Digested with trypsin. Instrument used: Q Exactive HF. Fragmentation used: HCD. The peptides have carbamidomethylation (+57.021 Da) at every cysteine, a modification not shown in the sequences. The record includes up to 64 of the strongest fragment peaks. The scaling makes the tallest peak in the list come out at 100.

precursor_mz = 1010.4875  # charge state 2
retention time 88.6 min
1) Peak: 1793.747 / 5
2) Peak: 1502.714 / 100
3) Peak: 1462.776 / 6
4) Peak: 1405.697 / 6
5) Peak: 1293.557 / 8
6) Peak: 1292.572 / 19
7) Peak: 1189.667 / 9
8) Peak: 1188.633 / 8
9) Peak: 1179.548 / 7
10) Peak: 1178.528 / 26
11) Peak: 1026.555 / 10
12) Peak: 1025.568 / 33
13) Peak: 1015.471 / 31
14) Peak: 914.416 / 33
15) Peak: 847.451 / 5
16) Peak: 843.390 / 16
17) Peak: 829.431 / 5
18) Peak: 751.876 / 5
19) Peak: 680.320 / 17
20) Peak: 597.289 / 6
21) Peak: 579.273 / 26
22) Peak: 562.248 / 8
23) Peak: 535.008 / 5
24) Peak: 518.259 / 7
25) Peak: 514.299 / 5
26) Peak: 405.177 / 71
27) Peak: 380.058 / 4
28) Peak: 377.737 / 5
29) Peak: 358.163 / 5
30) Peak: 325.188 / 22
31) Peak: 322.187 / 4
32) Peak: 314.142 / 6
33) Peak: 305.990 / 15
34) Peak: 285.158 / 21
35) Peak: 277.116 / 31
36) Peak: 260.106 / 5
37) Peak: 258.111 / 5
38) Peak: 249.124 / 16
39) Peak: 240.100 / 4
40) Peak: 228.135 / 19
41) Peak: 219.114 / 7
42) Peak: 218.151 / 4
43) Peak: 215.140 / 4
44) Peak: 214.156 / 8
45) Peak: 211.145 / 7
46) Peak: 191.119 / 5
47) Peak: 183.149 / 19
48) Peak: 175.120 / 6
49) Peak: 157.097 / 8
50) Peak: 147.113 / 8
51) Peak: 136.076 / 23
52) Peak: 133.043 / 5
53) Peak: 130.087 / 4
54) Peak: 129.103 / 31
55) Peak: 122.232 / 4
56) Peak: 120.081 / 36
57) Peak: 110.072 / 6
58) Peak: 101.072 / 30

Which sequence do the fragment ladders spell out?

The neutral mass calculated from the precursor m/z 1010.4875 and charge 2+ is 2018.960 Da.

Beginning at water plus a proton (19.018), read the y ions from the C-terminus:
y1 175.120: +156.102 = R
y2 322.187: +147.067 = F
y4 579.273: +257.086 = maybe C(+57.02) + P, or E + Q; order not shown
y5 680.320: +101.047 = T
y6 843.390: +163.070 = Y
y7 914.416: +71.026 = A
y8 1015.471: +101.055 = T
y9 1178.528: +163.057 = Y
y10 1292.572: +114.044 = N
y12 1502.714: +210.142 = maybe L/I + P; order not shown
MH+ - last y ion: 517.25 = a stretch of undetermined residues

We read the b series from the N-terminus, starting from a proton (1.007):
b2 277.116: +276.109 = maybe E + F; order not shown
b3 405.177: +128.061 = Q
b4 518.259: +113.082 = L/I

These steps get as far as [276.109]QL[210.142]NYTAYT[257.086]FR, leaving the gaps open. Any L could be I.

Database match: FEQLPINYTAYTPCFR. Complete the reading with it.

FE weighs 276.111, for the gap of 276.109.
PI weighs 210.137, for the gap of 210.142.
PC[+57.0215] weighs 257.083, for the gap of 257.086.
The peptide's calculated mass is 2018.956 Da.

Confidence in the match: 99%
Ion assignments:
| m/z | ion |
|---|---|
| 175.120 | y1 |
| 322.187 | y2 |
| 579.273 | y4 |
| 680.320 | y5 |
| 843.390 | y6 |
| 914.416 | y7 |
| 1015.471 | y8 |
| 1178.528 | y9 |
| 1292.572 | y10 |
| 1502.714 | y12 |
| 277.116 | b2 |
| 405.177 | b3 |
| 518.259 | b4 |
| 562.248 | y4-NH3 |
| 249.124 | a2 |
| 183.149 | internal LP-CO |
| 211.145 | internal LP |
| 228.135 | internal IN |
| 240.100 | internal EQ-H2O |
| 258.111 | internal EQ |
| 325.188 | internal PIN |
| 101.072 | Q immonium |
| 120.081 | F immonium |
| 133.043 | C(cam) immonium |
| 136.076 | Y immonium |